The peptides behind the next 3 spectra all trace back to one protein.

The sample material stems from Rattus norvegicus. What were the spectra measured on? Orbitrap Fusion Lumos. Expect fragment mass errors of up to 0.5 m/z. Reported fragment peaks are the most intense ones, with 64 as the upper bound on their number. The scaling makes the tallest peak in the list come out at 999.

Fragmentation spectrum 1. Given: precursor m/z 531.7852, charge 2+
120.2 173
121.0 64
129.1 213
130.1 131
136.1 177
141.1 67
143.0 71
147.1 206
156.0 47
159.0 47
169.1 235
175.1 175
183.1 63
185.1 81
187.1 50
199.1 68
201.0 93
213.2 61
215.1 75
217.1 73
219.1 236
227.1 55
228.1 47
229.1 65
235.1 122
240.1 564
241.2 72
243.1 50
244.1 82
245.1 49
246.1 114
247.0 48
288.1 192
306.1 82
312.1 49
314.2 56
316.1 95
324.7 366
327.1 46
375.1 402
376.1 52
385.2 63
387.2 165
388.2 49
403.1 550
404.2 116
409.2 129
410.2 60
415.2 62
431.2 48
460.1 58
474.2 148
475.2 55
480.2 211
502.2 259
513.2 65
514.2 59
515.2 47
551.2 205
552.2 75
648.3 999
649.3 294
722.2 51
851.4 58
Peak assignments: [(129.1, "y1-H2O"), (136.1, "Y immonium"), (141.1, "a2"), (147.1, "y1"), (169.1, "b2"), (229.1, "y2-NH3"), (246.1, "y2"), (288.1, "a3"), (316.1, "b3"), (324.7, "y6++"), (387.2, "a4"), (409.2, "y3"), (415.2, "b4"), (480.2, "y4"), (551.2, "y5"), (552.2, "y5 M+1"), (648.3, "y6"), (649.3, "y6 M+1")]
Assignment: [Ammonia-loss]-QGFVPAAYVK
Estimated confidence: confident, 99%
Runners-up: none in contention

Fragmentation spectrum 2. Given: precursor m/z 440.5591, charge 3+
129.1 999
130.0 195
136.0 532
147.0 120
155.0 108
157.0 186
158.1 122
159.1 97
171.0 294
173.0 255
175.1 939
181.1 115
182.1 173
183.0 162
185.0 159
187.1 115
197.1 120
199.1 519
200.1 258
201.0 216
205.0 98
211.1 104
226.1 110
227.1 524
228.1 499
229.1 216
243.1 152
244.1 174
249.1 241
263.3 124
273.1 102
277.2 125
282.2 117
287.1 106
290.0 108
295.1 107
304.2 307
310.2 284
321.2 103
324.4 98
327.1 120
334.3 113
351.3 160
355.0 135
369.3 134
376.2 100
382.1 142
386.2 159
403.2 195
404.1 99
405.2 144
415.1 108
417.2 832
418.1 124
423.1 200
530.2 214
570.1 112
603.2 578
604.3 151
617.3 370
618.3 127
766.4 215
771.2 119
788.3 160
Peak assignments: [(129.1, "a2"), (157.0, "b2"), (175.1, "y1"), (287.1, "y2-NH3"), (295.1, "b6++"), (304.2, "y2"), (417.2, "y3"), (418.1, "y3 M+1"), (530.2, "y4"), (617.3, "y5"), (618.3, "y5 M+1"), (788.3, "y7")]
Assignment: GVIDM[Oxidation]GNSLIER
Estimated confidence: confident, 99%
Runners-up: none in contention

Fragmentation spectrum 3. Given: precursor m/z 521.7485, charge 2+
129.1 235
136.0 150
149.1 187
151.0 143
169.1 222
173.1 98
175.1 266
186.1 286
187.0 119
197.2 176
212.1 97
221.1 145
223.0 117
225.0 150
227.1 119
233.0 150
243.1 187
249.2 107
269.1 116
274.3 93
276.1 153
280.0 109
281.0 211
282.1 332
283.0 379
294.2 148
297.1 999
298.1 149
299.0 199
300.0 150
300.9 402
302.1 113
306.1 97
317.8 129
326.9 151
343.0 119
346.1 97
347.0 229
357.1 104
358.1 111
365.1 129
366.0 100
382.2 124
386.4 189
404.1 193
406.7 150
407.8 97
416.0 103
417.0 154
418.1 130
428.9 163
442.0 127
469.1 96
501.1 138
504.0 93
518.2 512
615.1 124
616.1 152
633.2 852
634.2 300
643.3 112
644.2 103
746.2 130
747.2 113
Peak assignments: [(151.0, "b2-H2O"), (169.1, "b2"), (175.1, "y1"), (269.1, "a3"), (276.1, "y2"), (280.0, "b3-NH3"), (297.1, "b3"), (404.1, "y3"), (518.2, "y4"), (633.2, "y5"), (634.2, "y5 M+1"), (746.2, "y6")]
Assignment: [Ammonia-loss]-QGQIDNQTR
Estimated confidence: confident, 99%
Runners-up: none in contention

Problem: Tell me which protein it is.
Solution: Spectrin alpha chain, non-erythrocytic 1 (Sptan1, P16086).